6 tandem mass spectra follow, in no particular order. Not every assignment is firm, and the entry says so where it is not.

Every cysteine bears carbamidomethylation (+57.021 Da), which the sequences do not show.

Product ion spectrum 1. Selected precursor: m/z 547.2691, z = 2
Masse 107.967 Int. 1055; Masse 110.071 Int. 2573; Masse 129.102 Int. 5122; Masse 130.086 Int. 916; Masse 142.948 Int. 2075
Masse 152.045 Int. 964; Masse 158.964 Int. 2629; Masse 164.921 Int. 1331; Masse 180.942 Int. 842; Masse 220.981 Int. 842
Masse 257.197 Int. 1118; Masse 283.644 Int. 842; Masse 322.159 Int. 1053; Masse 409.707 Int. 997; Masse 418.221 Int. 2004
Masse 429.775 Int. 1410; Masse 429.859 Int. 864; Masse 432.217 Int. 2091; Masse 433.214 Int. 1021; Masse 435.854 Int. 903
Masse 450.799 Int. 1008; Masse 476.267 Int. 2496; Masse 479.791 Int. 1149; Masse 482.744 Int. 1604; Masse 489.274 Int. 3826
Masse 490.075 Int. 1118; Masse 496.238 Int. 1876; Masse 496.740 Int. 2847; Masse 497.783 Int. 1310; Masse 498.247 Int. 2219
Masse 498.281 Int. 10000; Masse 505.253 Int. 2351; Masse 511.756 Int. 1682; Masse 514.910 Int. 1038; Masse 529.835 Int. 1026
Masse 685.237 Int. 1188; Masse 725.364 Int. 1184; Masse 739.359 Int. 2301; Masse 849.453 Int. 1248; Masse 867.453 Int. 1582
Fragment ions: no assignments
Putative IDs: no peptide assigned

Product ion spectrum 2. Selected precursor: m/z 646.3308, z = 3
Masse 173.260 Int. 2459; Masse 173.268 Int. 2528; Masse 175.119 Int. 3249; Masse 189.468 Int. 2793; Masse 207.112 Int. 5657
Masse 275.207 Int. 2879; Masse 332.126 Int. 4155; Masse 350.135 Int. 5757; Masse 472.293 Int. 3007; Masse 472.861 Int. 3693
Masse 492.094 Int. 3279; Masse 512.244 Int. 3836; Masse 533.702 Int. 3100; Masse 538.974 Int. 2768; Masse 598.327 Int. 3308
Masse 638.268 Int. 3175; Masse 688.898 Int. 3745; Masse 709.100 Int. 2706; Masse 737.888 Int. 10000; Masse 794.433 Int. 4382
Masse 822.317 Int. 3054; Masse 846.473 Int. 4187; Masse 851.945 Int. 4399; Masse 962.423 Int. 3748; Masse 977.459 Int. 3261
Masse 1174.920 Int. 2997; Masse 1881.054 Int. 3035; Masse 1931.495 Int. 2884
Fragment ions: no assignments
Putative IDs: no reliable match

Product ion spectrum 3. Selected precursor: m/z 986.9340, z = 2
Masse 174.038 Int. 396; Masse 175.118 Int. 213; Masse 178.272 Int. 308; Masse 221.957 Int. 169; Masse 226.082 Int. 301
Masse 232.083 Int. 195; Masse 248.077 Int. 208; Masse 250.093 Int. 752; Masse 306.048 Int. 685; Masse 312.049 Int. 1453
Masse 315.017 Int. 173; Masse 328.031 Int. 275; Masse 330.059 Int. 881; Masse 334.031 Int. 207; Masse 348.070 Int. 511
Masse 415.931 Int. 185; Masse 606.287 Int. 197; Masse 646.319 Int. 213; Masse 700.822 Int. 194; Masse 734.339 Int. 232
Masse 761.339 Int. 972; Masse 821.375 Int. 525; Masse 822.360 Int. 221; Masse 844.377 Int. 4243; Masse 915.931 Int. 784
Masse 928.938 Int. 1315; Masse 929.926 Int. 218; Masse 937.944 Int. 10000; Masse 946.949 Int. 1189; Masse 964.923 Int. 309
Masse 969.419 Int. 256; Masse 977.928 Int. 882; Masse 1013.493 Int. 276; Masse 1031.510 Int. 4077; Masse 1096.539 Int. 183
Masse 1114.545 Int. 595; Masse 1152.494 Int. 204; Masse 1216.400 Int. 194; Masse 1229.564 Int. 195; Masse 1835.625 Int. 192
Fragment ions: no assignments
Putative IDs: unidentified

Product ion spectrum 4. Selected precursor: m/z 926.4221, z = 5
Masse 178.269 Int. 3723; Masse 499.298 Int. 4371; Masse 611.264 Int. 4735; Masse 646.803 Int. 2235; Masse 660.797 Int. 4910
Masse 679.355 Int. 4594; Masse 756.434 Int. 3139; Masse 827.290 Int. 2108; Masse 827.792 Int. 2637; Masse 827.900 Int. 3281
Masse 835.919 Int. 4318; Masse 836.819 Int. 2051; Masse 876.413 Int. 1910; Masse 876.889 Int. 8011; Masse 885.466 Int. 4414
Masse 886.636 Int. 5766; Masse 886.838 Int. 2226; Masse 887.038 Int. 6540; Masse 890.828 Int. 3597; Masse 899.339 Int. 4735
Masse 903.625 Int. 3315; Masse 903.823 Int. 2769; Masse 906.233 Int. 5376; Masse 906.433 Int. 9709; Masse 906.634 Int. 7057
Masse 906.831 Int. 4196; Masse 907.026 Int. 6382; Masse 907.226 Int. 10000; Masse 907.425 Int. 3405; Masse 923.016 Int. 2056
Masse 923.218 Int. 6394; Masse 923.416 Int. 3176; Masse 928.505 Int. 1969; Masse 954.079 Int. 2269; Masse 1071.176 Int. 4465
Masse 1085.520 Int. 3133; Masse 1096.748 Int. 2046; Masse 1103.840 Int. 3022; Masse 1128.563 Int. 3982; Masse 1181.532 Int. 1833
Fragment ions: no assignments
Putative IDs: no confident match

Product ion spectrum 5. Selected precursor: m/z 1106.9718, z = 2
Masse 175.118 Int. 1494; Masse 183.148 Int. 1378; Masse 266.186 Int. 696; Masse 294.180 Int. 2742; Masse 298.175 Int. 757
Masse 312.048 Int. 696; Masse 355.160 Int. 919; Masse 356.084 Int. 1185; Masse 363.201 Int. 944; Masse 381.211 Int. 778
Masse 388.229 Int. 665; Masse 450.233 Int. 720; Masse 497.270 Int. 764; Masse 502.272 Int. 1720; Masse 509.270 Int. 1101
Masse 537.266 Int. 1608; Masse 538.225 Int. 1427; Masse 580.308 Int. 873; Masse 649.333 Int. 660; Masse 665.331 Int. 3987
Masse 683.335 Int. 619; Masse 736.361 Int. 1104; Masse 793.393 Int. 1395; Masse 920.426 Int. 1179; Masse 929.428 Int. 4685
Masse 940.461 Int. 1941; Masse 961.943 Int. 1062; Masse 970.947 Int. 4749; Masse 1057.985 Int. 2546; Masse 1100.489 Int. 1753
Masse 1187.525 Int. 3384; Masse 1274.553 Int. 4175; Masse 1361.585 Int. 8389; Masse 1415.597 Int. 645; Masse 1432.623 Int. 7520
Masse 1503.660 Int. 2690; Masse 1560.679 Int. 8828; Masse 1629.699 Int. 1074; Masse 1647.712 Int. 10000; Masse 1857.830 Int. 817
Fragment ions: {"175.12": "y1", "298.18": "internal PLS", "355.16": "b4-H3PO4", "356.08": "b3", "388.23": "y3", "497.27": "internal PLSGAA", "502.27": "y4", "665.33": "y5", "683.34": "b8-H3PO4", "793.39": "y6", "920.43": "y17-H2O^2", "929.43": "y17^2", "940.46": "y7", "970.95": "y18-H3PO4^2", "1057.99": "p-H3PO4^2", "1100.49": "y8", "1187.53": "y9", "1274.55": "y10", "1361.59": "y11", "1415.60": "y12-NH3", "1432.62": "y12", "1503.66": "y13", "1560.68": "y14", "1629.70": "y15-H2O", "1647.71": "y15"}
Putative IDs:
  SST[Phospho]PLSGAASSSCFQYNNVR (prob. 75%)
  SS[Phospho]TPLSGAASSSCFQYNNVR (prob. 15%)
  S[Phospho]STPLSGAASSSCFQYNNVR (prob. 10%)
Positional isomers that this scan does not fully resolve.

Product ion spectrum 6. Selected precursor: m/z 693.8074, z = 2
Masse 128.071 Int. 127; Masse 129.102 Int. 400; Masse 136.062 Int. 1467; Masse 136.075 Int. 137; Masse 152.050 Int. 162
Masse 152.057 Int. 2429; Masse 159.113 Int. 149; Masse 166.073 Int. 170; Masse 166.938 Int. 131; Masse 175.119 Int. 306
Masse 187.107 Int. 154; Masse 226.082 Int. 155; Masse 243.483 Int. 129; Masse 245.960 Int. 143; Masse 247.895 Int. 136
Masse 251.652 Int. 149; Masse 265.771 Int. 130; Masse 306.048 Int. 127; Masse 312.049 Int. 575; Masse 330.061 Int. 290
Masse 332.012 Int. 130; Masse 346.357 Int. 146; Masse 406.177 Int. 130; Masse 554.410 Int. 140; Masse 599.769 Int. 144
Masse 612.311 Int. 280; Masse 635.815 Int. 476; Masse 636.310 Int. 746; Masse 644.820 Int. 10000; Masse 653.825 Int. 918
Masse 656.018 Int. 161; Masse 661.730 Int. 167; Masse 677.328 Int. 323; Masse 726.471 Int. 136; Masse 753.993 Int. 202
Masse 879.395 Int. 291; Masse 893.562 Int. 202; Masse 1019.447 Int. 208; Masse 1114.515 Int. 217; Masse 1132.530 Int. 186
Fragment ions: {"175.12": "y1", "612.31": "b6-H3PO4", "644.82": "p-H3PO4^2", "677.33": "y5", "879.40": "y7", "1019.45": "y9-H3PO4", "1114.52": "b10-H3PO4", "1132.53": "y10-H3PO4"}
Putative IDs:
  RIAS[Phospho]SDELMER (prob. 80%)
  RIASS[Phospho]DELMER (prob. 20%)
Positional isomers that this scan does not fully resolve.

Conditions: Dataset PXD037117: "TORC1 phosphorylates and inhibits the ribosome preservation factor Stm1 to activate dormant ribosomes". Species listed for the study: Saccharomyces cerevisiae and Homo sapiens. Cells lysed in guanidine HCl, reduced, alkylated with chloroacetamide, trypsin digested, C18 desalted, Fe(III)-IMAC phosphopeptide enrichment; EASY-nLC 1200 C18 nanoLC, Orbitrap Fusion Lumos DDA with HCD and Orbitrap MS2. Mass spectrometer used: Orbitrap Fusion Lumos.